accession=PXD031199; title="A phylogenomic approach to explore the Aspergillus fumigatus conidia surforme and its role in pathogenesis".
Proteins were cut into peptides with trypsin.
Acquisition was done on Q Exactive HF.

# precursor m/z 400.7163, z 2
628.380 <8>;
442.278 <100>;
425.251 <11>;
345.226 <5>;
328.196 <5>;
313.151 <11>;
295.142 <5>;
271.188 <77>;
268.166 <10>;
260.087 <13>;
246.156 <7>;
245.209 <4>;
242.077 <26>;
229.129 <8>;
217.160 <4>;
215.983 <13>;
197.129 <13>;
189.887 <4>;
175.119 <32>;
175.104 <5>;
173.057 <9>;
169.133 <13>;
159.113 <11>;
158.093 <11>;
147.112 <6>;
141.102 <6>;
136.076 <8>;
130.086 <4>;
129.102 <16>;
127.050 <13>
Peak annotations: 175.119 -> y1+, 246.156 -> y2+, 345.226 -> y3+, 442.278 -> y4+, 628.380 -> y6+, 173.057 -> b2+, 260.087 -> b3+, 158.093 -> y1-NH3+, 229.129 -> y2-NH3+, 328.196 -> y3-NH3+, 425.251 -> y4-NH3+, 242.077 -> b3-H2O+, 169.133 -> internal-VP-CO, 197.129 -> internal-VP, 268.166 -> internal-PVA
Putative IDs:
1. GDSVPVAR, very high
PTMs: none
Molecular formula: C33H57N11O12
Mass error: -1.0 ppm
Bond coverage: 6 of 7
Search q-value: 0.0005